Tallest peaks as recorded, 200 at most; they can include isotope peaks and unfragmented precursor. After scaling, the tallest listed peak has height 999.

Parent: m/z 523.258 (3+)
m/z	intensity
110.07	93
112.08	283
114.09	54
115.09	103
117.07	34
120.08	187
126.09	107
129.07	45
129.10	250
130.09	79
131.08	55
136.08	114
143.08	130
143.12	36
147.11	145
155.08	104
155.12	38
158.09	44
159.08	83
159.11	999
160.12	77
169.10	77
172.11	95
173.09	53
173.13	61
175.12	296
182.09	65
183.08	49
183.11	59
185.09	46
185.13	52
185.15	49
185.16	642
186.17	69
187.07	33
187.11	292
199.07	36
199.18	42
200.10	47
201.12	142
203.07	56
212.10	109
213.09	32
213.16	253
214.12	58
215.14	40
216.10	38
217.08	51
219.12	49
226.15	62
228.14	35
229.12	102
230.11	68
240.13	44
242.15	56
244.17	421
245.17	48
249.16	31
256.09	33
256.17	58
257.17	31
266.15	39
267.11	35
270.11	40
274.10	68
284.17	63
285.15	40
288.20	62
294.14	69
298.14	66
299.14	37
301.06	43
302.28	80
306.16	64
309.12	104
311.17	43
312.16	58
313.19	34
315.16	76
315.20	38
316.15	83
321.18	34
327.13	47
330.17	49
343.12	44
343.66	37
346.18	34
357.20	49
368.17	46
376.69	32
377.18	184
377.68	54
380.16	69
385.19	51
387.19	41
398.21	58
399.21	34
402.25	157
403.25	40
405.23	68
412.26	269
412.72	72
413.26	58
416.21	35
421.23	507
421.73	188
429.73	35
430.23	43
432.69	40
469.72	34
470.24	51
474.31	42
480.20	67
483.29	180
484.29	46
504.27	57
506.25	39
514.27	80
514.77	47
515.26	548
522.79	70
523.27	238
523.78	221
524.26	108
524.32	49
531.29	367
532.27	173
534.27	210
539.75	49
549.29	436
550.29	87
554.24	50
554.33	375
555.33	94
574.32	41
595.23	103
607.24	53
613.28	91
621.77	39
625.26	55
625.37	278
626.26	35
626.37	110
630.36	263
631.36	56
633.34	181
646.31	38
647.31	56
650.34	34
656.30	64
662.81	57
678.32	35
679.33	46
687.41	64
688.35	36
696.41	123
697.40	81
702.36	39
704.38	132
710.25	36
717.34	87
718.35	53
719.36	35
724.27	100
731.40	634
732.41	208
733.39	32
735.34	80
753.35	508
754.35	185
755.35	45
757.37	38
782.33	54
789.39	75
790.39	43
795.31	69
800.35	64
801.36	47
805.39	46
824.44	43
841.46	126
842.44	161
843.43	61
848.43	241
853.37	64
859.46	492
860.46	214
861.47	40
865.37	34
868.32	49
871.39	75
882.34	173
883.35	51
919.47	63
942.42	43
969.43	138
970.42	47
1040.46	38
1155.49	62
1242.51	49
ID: VILSDASEPGEGEHK - 0.90
Modifications: none; Chemical formula: C66H106N18O26; Explained intensity: 15%; Backbone bonds with an ion: 10 of 14; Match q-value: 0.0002; Protein: 5'-3' exoribonuclease (Esi_0561_0009, D7G4F2); Location: 192-206; Taxon: Ectocarpus siliculosus
Marked peaks:
ion	m/z
H immonium	110.07
y1-H2O	129.10
y1-NH3	130.09
y1	147.11
a2	185.16
a2 isotope	186.17
b2	213.16
y2	284.17
y7-H2O++	368.17
y7++	377.18
y7++ isotope	377.68
y8-H2O++	432.69
y4	470.24
y12++	621.77
y6	656.30
y13++	678.32
y7-H2O	735.34
y7	753.35
y7 isotope	754.35
y8-NH3	865.37
y9	969.43
y10	1040.46
y11	1155.49
y12	1242.51
Probable second peptide in the scan: SVQTVENIR (2+), giving y1 175.12, b2 187.11, y2 288.20, b3 315.16, y3 402.25, b4 416.21, y4 531.29, y5 630.36, y6 731.40, y7 859.46

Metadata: Sample from Ectocarpus siliculosus. The sample: strain: Ec32; material: histones from isolated nuclei; extract: acid-extracted histones, SDS-PAGE gel band, protease digest. Enzymatic digestion was performed using trypsin. The measurements used Q Exactive HF-X as the mass spectrometer and HCD for fragmentation.